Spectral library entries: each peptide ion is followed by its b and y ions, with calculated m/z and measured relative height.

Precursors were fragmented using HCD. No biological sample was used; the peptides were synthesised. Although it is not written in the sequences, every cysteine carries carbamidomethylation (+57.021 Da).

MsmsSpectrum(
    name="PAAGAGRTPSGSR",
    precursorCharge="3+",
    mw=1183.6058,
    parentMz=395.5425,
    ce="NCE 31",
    peakList=[(169.097, 125, "b2"), (175.119, 41, "y1"), (240.134, 23, "b3"), (252.132, 7, "y5 2+"), (262.151, 3, "y2"), (291.161, 4, "b7 2+"), (297.156, 6, "b4"), (319.172, 5, "y3"), (341.685, 4, "b8 2+"), (406.204, 7, "y4"), (409.217, 21, "y8 2+"), (444.736, 22, "y9 2+"), (473.247, 209, "y10 2+"), (503.257, 74, "y5"), (508.765, 791, "y11 2+"), (544.284, 999, "y12 2+"), (604.305, 45, "y6")]
)

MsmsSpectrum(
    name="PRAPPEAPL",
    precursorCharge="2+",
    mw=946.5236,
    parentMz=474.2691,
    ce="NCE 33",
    peakList=[(132.102, 22, "y1"), (211.629, 18, "b4 2+"), (229.155, 999, "y2"), (254.161, 54, "b2"), (260.156, 21, "b5 2+"), (300.192, 48, "y3"), (324.677, 42, "b6 2+"), (325.198, 48, "b3"), (360.195, 37, "b7 2+"), (408.722, 13, "b8 2+"), (422.251, 16, "b4"), (519.304, 4, "b5"), (623.340, 8, "y6"), (648.346, 628, "b6"), (719.383, 685, "b7"), (850.478, 6, "y8")]
)

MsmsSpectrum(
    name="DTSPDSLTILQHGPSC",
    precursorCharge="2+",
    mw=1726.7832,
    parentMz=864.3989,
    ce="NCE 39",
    peakList=[(179.048, 309, "y1"), (217.082, 105, "b2"), (266.081, 189, "y2"), (304.114, 26, "b3"), (363.133, 419, "y3"), (420.155, 498, "y4"), (516.194, 8, "b5"), (557.214, 999, "y5"), (603.226, 8, "b6"), (685.272, 56, "y6"), (798.356, 193, "y7"), (911.440, 109, "y8"), (1012.488, 153, "y9"), (1125.572, 35, "y10"), (1212.604, 38, "y11"), (1327.631, 31, "y12"), (1424.684, 22, "y13")]
)

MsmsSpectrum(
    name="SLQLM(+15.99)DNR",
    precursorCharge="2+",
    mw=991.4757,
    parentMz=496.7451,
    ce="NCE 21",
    peakList=[(175.119, 54, "y1"), (201.123, 572, "b2"), (289.162, 119, "y2"), (329.182, 349, "b3"), (396.687, 932, "y6 2+"), (404.189, 165, "y3"), (442.266, 116, "b4"), (453.229, 54, "y7 2+"), (551.224, 458, "y4"), (664.308, 999, "y5"), (792.367, 973, "y6")]
)

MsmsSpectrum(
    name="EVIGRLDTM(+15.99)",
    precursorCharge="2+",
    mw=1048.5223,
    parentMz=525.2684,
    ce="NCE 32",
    peakList=[(166.053, 999, "y1"), (229.118, 101, "b2"), (267.101, 60, "y2"), (411.213, 64, "y7 2+"), (555.325, 40, "b5"), (651.313, 24, "y5"), (708.334, 327, "y6"), (783.436, 44, "b7"), (821.419, 372, "y7")]
)

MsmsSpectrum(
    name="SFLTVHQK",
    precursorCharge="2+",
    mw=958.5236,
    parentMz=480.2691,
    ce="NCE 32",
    peakList=[(147.113, 52, "y1"), (235.108, 891, "b2"), (256.153, 8, "y4 2+"), (275.171, 193, "y2"), (306.677, 38, "y5 2+"), (348.192, 71, "b3"), (363.219, 182, "y6 2+"), (412.230, 571, "y3"), (436.753, 74, "y7 2+"), (449.239, 40, "b4"), (511.299, 279, "y4"), (548.308, 6, "b5"), (612.346, 915, "y5"), (685.367, 15, "b6"), (725.430, 999, "y6"), (813.425, 7, "b7"), (872.499, 23, "y7")]
)

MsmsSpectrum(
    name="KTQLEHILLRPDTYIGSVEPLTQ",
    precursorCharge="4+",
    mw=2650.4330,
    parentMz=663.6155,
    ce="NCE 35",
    peakList=[(147.076, 837, "y1"), (230.150, 17, "b2"), (248.124, 999, "y2"), (358.208, 29, "b3"), (361.208, 25, "y3"), (369.201, 70, "b6 2+"), (425.743, 30, "b7 2+"), (458.261, 255, "y4"), (471.293, 33, "b4"), (482.281, 36, "b12 3+"), (482.285, 36, "b8 2+"), (515.963, 24, "b13 3+"), (570.318, 92, "b14 3+"), (600.335, 89, "b5"), (608.012, 33, "b15 3+"), (616.877, 39, "b10 2+"), (627.019, 64, "b16 3+"), (656.030, 12, "b17 3+"), (722.917, 132, "b12 2+"), (737.394, 147, "b6"), (773.441, 208, "b13 2+"), (850.478, 100, "b7"), (854.973, 619, "b14 2+"), (911.515, 215, "b15 2+"), (940.025, 280, "b16 2+"), (963.562, 62, "b8"), (983.541, 376, "b17 2+"), (1033.076, 124, "b18 2+"), (1076.646, 54, "b9"), (1097.597, 203, "b19 2+"), (1211.652, 14, "y21 2+"), (1232.747, 53, "b10"), (1444.827, 21, "b12"), (1708.938, 16, "b14")]
)

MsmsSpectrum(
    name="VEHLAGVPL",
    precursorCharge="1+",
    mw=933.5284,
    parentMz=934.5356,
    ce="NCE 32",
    peakList=[(229.155, 112, "y2"), (366.177, 707, "b3"), (479.261, 388, "b4"), (550.298, 283, "b5"), (607.320, 999, "b6"), (706.388, 683, "b7")]
)

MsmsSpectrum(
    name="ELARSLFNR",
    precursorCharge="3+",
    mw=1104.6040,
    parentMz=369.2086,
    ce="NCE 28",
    peakList=[(175.119, 120, "y1"), (218.619, 46, "y3 2+"), (243.134, 4, "b2"), (289.162, 246, "y2"), (396.727, 191, "y6 2+"), (432.246, 764, "y7 2+"), (436.230, 999, "y3"), (488.788, 129, "y8 2+"), (549.314, 45, "y4"), (557.304, 4, "b5"), (636.346, 112, "y5")]
)

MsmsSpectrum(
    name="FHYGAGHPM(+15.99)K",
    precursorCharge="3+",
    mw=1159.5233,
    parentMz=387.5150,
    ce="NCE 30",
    peakList=[(147.113, 258, "y1"), (196.104, 49, "y3 2+"), (285.135, 999, "b2"), (294.148, 149, "y2"), (357.174, 164, "y7 2+"), (391.201, 925, "y3"), (438.705, 297, "y8 2+"), (448.198, 176, "b3"), (507.235, 55, "y9 2+"), (585.281, 60, "y5"), (633.278, 209, "b6"), (713.340, 477, "y7")]
)

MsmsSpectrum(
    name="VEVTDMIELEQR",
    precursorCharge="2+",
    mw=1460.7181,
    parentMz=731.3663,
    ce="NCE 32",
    peakList=[(175.119, 97, "y1"), (229.118, 999, "b2"), (303.178, 172, "y2"), (328.187, 125, "b3"), (429.234, 38, "b4"), (432.220, 105, "y3"), (544.261, 39, "b5"), (545.304, 189, "y4"), (617.311, 5, "y10 2+"), (674.347, 374, "y5"), (787.431, 345, "y6"), (918.471, 301, "y7"), (1033.498, 371, "y8"), (1134.546, 623, "y9"), (1233.614, 366, "y10"), (1362.657, 32, "y11")]
)

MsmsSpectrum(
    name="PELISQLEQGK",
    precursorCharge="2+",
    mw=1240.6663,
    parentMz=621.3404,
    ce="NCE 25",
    peakList=[(147.113, 28, "y1"), (204.134, 128, "y2"), (227.103, 783, "b2"), (332.193, 137, "y3"), (340.187, 789, "b3"), (395.209, 4, "y7 2+"), (451.751, 4, "y8 2+"), (453.271, 301, "b4"), (461.235, 149, "y4"), (508.293, 27, "y9 2+"), (540.303, 56, "b5"), (572.814, 13, "y10 2+"), (574.320, 154, "y5"), (668.361, 61, "b6"), (702.378, 126, "y6"), (781.445, 60, "b7"), (789.410, 999, "y7"), (902.494, 510, "y8"), (910.488, 53, "b8"), (1015.578, 699, "y9"), (1038.547, 56, "b9"), (1095.568, 16, "b10"), (1144.621, 193, "y10")]
)

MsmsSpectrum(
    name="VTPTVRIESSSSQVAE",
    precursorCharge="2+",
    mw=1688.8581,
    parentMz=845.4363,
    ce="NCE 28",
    peakList=[(148.060, 496, "y1"), (201.123, 999, "b2"), (219.098, 800, "y2"), (318.166, 433, "y3"), (399.224, 139, "b4"), (446.225, 113, "y4"), (498.292, 74, "b5"), (533.257, 54, "y5"), (579.312, 98, "b11 2+"), (620.289, 32, "y6"), (622.828, 200, "b12 2+"), (654.393, 191, "b6"), (686.857, 968, "b13 2+"), (736.391, 855, "b14 2+"), (745.378, 564, "y14 2+"), (767.477, 171, "b7"), (771.910, 191, "b15 2+"), (794.353, 95, "y8"), (795.902, 51, "y15 2+"), (896.520, 540, "b8"), (983.552, 201, "b9"), (1070.584, 239, "b10"), (1157.616, 255, "b11"), (1192.580, 113, "y11"), (1244.648, 322, "b12"), (1291.649, 52, "y12"), (1372.707, 803, "b13"), (1392.697, 36, "y13"), (1471.775, 328, "b14"), (1489.749, 413, "y14")]
)